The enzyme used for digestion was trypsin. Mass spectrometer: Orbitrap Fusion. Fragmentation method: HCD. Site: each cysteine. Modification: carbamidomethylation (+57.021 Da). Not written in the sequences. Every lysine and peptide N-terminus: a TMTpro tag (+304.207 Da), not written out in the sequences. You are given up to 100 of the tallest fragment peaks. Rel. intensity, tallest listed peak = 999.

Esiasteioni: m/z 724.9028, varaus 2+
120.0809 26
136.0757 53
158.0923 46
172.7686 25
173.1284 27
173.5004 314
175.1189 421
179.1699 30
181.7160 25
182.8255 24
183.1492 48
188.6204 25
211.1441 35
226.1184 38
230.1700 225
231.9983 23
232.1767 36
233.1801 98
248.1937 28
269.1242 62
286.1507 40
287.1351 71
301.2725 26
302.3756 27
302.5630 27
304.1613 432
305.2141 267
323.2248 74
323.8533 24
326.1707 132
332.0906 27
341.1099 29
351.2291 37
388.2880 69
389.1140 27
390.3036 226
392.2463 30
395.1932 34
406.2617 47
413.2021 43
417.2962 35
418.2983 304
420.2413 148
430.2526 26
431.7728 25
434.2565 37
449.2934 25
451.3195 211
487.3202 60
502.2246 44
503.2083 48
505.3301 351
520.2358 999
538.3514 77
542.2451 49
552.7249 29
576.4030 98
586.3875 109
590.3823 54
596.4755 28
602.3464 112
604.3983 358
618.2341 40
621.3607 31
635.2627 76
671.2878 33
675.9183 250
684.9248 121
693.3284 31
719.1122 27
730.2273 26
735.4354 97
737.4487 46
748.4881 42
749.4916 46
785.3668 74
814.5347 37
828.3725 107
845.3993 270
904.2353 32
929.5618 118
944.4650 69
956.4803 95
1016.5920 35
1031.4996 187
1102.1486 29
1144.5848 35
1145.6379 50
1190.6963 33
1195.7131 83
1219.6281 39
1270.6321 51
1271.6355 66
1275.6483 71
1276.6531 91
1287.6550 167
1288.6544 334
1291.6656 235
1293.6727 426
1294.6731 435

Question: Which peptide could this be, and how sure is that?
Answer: ISVPLDSEER, probability 0.90

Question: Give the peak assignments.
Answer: {"y1 +R": 175.1189, "y2 +E": 304.1613, "y4 +SE": 520.2358, "y5 +D": 635.2627, "y7 +PL": 845.3993, "y8 +V": 944.4650, "y9 +S": 1031.4996, "b1 +I": 418.2983, "b2 +S": 505.3301, "b3 +V": 604.3983, "b5 +PL": 814.5347, "b6 +D": 929.5618, "b7 +S": 1016.5920, "b8 +E": 1145.6379, "y1-NH3": 158.0923, "y2-H2O": 286.1507, "y2-NH3": 287.1351, "y4-H2O": 502.2246, "y4-NH3": 503.2083, "y5-NH3": 618.2341, "y7-NH3": 828.3725, "b2-H2O": 487.3202, "b3-H2O": 586.3875, "a1": 390.3036, "a3": 576.4030, "int(PL-CO)": 183.1492, "int(PL)": 211.1441, "int(PLD)": 326.1707, "int(PLDS)": 413.2021, "int(PLDSE)": 542.2451, "int(PLDSEE)": 671.2878, "whole tag": 305.2141}